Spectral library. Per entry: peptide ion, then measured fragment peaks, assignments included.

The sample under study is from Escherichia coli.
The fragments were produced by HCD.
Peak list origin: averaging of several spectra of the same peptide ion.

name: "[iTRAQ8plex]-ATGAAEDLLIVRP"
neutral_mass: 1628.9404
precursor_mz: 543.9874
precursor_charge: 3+
mz_array: [101.07, 102.06, 110.07, 125.07, 130.07, 136.08, 139.09, 141.10, 143.10, 145.10, 145.11, 147.11, 153.11, 158.08, 159.09, 160.09, 162.10, 163.10, 163.11, 165.12, 166.10, 175.12, 199.18, 201.09, 201.12, 201.18, 203.18, 205.19, 219.19, 221.19, 223.20, 227.07, 227.18, 229.12, 239.15, 245.08, 255.15, 256.15, 259.10, 272.17, 274.19, 284.14, 305.21, 316.12, 323.22, 369.26, 371.24, 376.25, 383.21, 418.30, 440.27, 451.32, 484.33, 522.35, 534.32, 577.36, 597.41, 605.36, 635.44, 676.39, 706.47, 710.50, 825.52, 920.47]
intensity_array: [15, 50, 42, 33, 15, 30, 16, 14, 21, 23, 13, 22, 31, 31, 26, 19, 17, 33, 16, 15, 100, 39, 19, 19, 19, 57, 12, 19, 50, 15, 16, 13, 18, 15, 25, 15, 14, 45, 31, 19, 11, 66, 27, 13, 17, 11, 43, 49, 17, 14, 19, 52, 70, 29, 53, 14, 51, 61, 14, 26, 20, 21, 18, 57]
assignment: [null, "imm(E)", null, null, null, null, null, null, null, null, null, null, null, null, null, null, null, null, null, null, null, null, null, null, null, null, null, null, null, null, null, null, null, null, null, null, "y2-NH3", null, null, "y2", null, null, "intact tag", "internal AED", null, "internal IVR", "y3", "b1", null, null, null, null, "y4", null, "b3", "a4", "y5", "b4", null, "b5", null, "y6", "y7", "b7"]
Conf.: confident, 99%

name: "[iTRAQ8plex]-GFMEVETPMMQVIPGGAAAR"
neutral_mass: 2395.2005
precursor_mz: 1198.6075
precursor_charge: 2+
mz_array: [104.05, 110.07, 139.09, 141.09, 141.10, 143.10, 145.10, 145.11, 147.11, 149.12, 163.11, 175.12, 201.18, 203.19, 205.19, 219.20, 221.20, 223.20, 229.10, 283.14, 305.21, 317.20, 323.22, 354.18, 362.23, 425.22, 451.32, 481.31, 488.20, 502.28, 509.30, 539.30, 582.31, 587.27, 599.33, 612.35, 640.35, 712.42, 741.40, 769.39, 811.48, 840.46, 868.46, 939.54, 969.50, 997.50, 1054.53, 1070.57, 1080.54, 1098.55, 1298.68, 1355.70, 1399.73, 1528.77, 1585.75, 1627.85, 1684.81, 1756.88, 1797.88, 1887.91, 1888.92, 2036.00, 2092.04, 2179.02]
intensity_array: [5, 12, 12, 9, 10, 17, 18, 12, 15, 13, 7, 35, 54, 16, 17, 34, 9, 8, 6, 10, 16, 6, 8, 11, 61, 7, 16, 37, 10, 6, 54, 7, 21, 8, 100, 14, 32, 19, 14, 61, 10, 6, 28, 10, 6, 34, 7, 11, 9, 25, 53, 6, 22, 24, 5, 18, 6, 12, 6, 11, 14, 8, 29, 8]
assignment: ["imm(M)", null, null, null, null, null, null, null, null, null, null, "y1", null, null, null, null, null, null, "internal PM", "internal PGGA", "intact tag", "y3", null, "internal PGGAA", "b1", "internal PGGAAA", null, "a2", "internal PMMQ", "y6", "b2", null, "y7-NH3", "internal PMMQV", "y7", "a3", "b3", "y8", "a4", "b4", "y9", "a5", "b5", "y10", "a6", "b6", null, "y11", "b7-H2O", "b7", "y13", null, "y14", "y15", "b11", "y16", "b12", "y17", "b13", "y18", "y18 M+1", null, null, null]
Conf.: confident, 99%

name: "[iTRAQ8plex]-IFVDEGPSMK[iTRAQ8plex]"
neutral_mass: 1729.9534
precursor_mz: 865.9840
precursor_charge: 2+
mz_array: [101.07, 104.05, 139.09, 141.09, 141.10, 143.10, 143.11, 145.10, 145.11, 147.11, 149.12, 157.10, 159.10, 161.11, 163.10, 163.11, 165.12, 166.10, 167.08, 175.12, 188.11, 197.13, 201.18, 203.18, 205.19, 219.19, 221.19, 223.20, 224.10, 233.13, 251.14, 304.23, 305.21, 382.18, 390.30, 417.29, 418.30, 451.32, 537.37, 548.26, 565.36, 582.36, 605.28, 636.44, 664.43, 766.44, 779.46, 823.46, 880.51, 908.50, 934.50, 952.51, 965.52, 1009.47, 1067.53, 1131.59, 1149.61, 1166.60, 1280.65, 1313.67, 1426.76, 1512.78, 1570.84, 1588.87]
intensity_array: [3, 5, 18, 13, 15, 26, 10, 28, 18, 26, 18, 8, 5, 8, 4, 12, 7, 9, 3, 9, 4, 5, 69, 19, 22, 46, 11, 14, 3, 3, 6, 10, 40, 5, 19, 6, 100, 41, 11, 4, 39, 9, 4, 6, 20, 13, 32, 22, 3, 14, 7, 13, 11, 5, 14, 5, 5, 11, 3, 23, 34, 6, 4, 4]
assignment: [null, "imm(M)", null, null, null, null, null, null, null, null, null, null, null, null, null, null, null, null, null, null, null, null, null, null, null, null, null, null, null, null, null, null, "intact tag", null, "a1", null, "b1", "y1", "a2", null, "b2", "y2", null, "a3", "b3", "y4", "b4", "y5", "a5", "b5", "y6-H2O", "y6", "b6", null, "y7", "b8-H2O", "b8", "y8", "b9", "y9", null, null, null, null]
Conf.: confident, 99%

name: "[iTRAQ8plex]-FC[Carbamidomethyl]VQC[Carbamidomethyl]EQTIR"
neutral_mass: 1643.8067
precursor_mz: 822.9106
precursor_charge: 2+
mz_array: [101.07, 110.07, 133.04, 139.09, 141.09, 141.10, 143.10, 143.11, 145.10, 145.11, 147.11, 149.12, 157.10, 158.08, 158.09, 160.09, 161.11, 162.10, 163.10, 163.11, 165.12, 166.10, 175.12, 187.14, 201.18, 203.18, 205.19, 212.10, 219.19, 221.20, 223.20, 288.20, 304.23, 305.21, 323.22, 389.25, 394.12, 418.14, 418.29, 424.29, 451.32, 452.28, 472.29, 517.31, 521.30, 609.87, 612.31, 646.35, 711.37, 747.46, 801.44, 806.39, 839.44, 917.41, 934.44, 1033.51, 1176.51, 1193.54, 1195.53, 1340.62, 1426.64, 1427.61, 1498.71, 1502.72]
intensity_array: [8, 16, 12, 15, 11, 17, 26, 10, 35, 13, 27, 17, 9, 9, 14, 12, 18, 21, 29, 18, 16, 72, 83, 9, 74, 16, 18, 8, 41, 11, 12, 11, 10, 24, 12, 11, 9, 10, 17, 17, 11, 37, 47, 21, 9, 27, 19, 8, 9, 15, 7, 16, 13, 8, 22, 20, 8, 41, 11, 100, 10, 9, 10, 22]
assignment: ["imm(Q)", null, "imm(C(cam))", null, null, null, null, null, null, null, null, null, null, null, "y1-NH3", null, null, null, null, null, null, null, "y1", null, null, null, null, null, null, null, null, "y2", null, "intact tag", null, "y3", null, "internal QC[Carbamidomethyl]E", null, "a1", null, "b1", null, "y4", null, null, "b2", "y5", "b3", null, null, "y6", "b4", "y7-NH3", "y7", "y8", "y9-NH3", "y9", null, "b8-NH3", null, null, null, null]
Conf.: confident, 99%